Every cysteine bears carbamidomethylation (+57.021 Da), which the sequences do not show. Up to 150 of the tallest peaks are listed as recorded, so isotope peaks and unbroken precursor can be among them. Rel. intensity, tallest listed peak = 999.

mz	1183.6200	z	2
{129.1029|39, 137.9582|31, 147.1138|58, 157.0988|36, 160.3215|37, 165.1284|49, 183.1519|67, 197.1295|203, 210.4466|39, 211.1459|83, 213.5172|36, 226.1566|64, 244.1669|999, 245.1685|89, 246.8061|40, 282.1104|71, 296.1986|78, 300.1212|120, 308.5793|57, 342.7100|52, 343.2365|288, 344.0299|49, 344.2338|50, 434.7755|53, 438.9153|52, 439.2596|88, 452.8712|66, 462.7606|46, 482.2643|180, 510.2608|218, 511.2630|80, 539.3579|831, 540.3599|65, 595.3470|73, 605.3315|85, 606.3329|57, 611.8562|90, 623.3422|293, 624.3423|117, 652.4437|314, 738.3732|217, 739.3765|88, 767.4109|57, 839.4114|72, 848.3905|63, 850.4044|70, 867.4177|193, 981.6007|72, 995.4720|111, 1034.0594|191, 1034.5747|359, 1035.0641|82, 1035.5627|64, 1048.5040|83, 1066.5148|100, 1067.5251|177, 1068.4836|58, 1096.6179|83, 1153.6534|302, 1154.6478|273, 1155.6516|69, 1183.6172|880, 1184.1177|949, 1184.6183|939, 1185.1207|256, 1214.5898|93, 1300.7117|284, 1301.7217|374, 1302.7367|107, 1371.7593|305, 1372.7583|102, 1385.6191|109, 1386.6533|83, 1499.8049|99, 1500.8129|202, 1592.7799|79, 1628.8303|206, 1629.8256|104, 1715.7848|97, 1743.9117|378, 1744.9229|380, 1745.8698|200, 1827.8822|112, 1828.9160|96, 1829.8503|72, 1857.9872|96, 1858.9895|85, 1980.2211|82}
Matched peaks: 147.1138 is y1 | 244.1669 is y2 | 343.2365 is y3 | 539.3579 is y5 | 652.4437 is y6 | 981.6007 is y9 | 1096.6179 is y10 | 1153.6534 is y11 | 1300.7117 is y12 | 1371.7593 is y13 | 1499.8049 is y14 | 1743.9117 is y16 | 1034.0594 is y19^2 | 300.1212 is b3 | 510.2608 is b5 | 623.3422 is b6 | 738.3732 is b7 | 867.4177 is b8 | 995.4720 is b9 | 1066.5148 is b10 | 1385.6191 is b13 | 1827.8822 is b17 | 129.1029 is y1-H2O | 226.1566 is y2-H2O | 282.1104 is b3-H2O | 605.3315 is b6-H2O | 1048.5040 is b10-H2O | 157.0988 is a2 | 482.2643 is a5 | 595.3470 is a6 | 1183.6172 is prec^2 | 183.1519 is internal-PL-CO | 197.1295 is internal-PV | 211.1459 is internal-PL | 296.1986 is internal-PVV | 439.2596 is internal-DPLL | 245.1685 is y2+i | 511.2630 is b5+i | 540.3599 is y5+i | 606.3329 is b6-H2O+i | 624.3423 is b6+i | 739.3765 is b7+i | 1154.6478 is y11+i | 1155.6516 is y11+2i | 1184.1177 is prec^2+i | 1184.6183 is prec^2+2i | 1185.1207 is prec^2+3i | 1301.7217 is y12+i | 1372.7583 is y13+i | 1744.9229 is y16+i
Call: SPDPLLDEQAFGDLTDLPVVPK (prob. 0.98)
Formula: C107H168N24O36; Calculated monoisotopic mass: 2365.2053 Da; Intensity explained: 77%; Protein match: Cdc42 effector protein 4 (CDC42EP4, Q9H3Q1); Taxon: Homo sapiens; Neutral mass: 2365.225 Da; Order not fixed by the main ion series: S1-D3, P4-L5, L14-D16, P18-V19

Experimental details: organism=Homo sapiens. Fragmentation by HCD.